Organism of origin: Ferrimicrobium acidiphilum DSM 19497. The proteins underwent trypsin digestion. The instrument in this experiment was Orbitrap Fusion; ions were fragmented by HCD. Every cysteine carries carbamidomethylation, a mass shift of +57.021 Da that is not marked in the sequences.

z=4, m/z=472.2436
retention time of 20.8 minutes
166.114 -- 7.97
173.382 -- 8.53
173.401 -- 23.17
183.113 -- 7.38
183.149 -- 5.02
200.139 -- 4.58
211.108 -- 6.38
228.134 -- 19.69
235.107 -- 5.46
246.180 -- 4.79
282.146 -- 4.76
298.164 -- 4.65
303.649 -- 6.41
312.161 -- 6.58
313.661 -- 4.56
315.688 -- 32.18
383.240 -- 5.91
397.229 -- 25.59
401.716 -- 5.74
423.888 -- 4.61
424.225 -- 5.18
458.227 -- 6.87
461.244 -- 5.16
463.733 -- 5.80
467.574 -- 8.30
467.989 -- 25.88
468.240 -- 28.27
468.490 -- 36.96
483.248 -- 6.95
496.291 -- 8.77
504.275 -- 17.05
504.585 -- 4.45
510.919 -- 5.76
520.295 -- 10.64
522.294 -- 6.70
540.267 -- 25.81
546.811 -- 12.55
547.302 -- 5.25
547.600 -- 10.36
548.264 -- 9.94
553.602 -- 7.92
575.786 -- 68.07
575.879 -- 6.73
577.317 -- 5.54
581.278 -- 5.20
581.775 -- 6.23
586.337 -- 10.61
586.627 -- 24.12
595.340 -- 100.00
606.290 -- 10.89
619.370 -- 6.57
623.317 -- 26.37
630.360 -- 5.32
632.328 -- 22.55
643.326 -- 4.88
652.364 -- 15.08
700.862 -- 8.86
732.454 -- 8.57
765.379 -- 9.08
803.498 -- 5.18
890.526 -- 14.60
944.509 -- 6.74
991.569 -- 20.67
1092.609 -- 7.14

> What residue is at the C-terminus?
Arginine, i.e. R.

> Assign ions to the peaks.
166.114: y2++
303.649: b5-NH3++
312.161: b5++
315.688: y5++
401.716: y7++
461.244: b8++
467.574: y12+++
467.989: p-NH3++++
468.240: p-NH3++++ M+1
468.490: p-NH3++++ M+2
483.248: y8++
540.267: y9++
553.602: y14+++
575.786: y10++
586.627: y15+++
606.290: b5-NH3
623.317: b5
632.328: y11++
700.862: y12++
765.379: y13++

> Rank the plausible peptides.
- KVEEHIANYGDGIERR 99%

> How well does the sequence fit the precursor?
Calc. m/z 472.2433, error +0.6 ppm.

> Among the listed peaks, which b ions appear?
b5 and b8.

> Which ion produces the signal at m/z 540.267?
You are looking at y9++ at m/z 540.267, which corresponds to the last 9 residues (NYGDGIERR), charge 2+.